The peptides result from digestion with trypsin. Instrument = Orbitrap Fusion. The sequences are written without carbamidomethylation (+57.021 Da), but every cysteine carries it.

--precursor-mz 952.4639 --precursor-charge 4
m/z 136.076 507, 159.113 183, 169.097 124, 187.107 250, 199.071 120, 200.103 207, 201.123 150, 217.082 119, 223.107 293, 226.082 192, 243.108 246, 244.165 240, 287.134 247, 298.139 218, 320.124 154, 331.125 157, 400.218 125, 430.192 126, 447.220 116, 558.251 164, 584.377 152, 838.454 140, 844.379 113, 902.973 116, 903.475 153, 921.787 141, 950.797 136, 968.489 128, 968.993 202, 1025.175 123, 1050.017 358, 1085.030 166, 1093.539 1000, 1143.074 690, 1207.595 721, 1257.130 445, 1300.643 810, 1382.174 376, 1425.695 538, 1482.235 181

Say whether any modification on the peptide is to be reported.
Negative.

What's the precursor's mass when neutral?
That works out to 3805.826 Da: (m/z − 1.00728) × 4.

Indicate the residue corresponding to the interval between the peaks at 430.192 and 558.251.
The gap amounts to 128.059; the matching residue is glutamine (Q) at residue mass 128.059.

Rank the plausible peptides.
VSENQSAQLSYSVEVSYMEIYCERVRDLLNPK
Reliability: secure, 99%

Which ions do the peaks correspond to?
y2+ 244.165
y5+ 584.377
y13++ 838.454
y14++ 902.973
y15++ 968.489
y16++ 1050.017
y17++ 1093.539
y18++ 1143.074
y19++ 1207.595
y20++ 1257.130
y21++ 1300.643
y22++ 1382.174
y22+++ 921.787
y23++ 1425.695
y23+++ 950.797
y24++ 1482.235
b2+ 187.107
b4+ 430.192
b5+ 558.251
b8+ 844.379
y17-NH3++ 1085.030
b2-H2O+ 169.097
b3-H2O+ 298.139
a2+ 159.113
int SE-H2O 199.071
int AQ 200.103
int LS 201.123
int SE 217.082
int NQ 243.108
int QSA 287.134
int SEN 331.125
int SAQL 400.218
Y immonium 136.076
y14++ 13C 903.475
y15++ 13C 968.993

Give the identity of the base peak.
Ion y17++ is the peak at m/z 1093.539: the last 17 residues (SYMEIYCERVRDLLNPK), charge 2+.

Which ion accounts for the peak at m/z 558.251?
Peak m/z 558.251 -> b5+: the first 5 residues (VSENQ), charge 1+.

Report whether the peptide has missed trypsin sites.
Cleavage was missed after R24 and R26, for a total of 2.